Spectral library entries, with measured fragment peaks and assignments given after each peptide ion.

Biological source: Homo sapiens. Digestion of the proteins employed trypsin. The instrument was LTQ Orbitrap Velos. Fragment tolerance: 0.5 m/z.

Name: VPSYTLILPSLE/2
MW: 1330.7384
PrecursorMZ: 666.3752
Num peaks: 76
261.1 27 y2
298.1 19
349.1 11
395.1 10
427.1 16
444.4 11
445.1 799 y4
446.1 118 y4 isotope
447.2 12
540.4 30
546.1 11
548.1 18
551.1 11
557.1 12
558.2 843 y5
558.9 37
559.4 60
578.7 32
579.2 11
580.7 13
583.7 328
584.3 94
592.1 11
592.7 96
593.3 22
610.1 18
621.3 19
623.4 26
626.3 11
628.8 18
635.3 12
639.3 13
641.0 15
643.1 38
644.2 20
645.0 11
648.2 19
648.7 27
649.3 16
651.6 33
654.4 42
654.9 27
657.2 100 p-H2O 2+
657.9 69
672.1 17
711.3 12
718.3 10
742.9 11
756.3 30 b7-H2O
768.2 13
773.7 26
774.3 999 b7
775.3 204 b7 isotope
775.9 19
782.4 10
784.3 47 y7
788.1 10
795.8 11
818.9 13
834.5 11
844.7 14
845.5 12
850.5 18
854.4 14
855.4 13
859.4 11
864.3 15
869.4 28 b8-H2O
887.4 954 b8
888.4 255 b8 isotope
1053.4 14
1071.4 114 b10
1072.5 14 b10 isotope
1166.5 11
1184.6 217 b11
1185.6 67 b11 isotope
Reliability: 0.99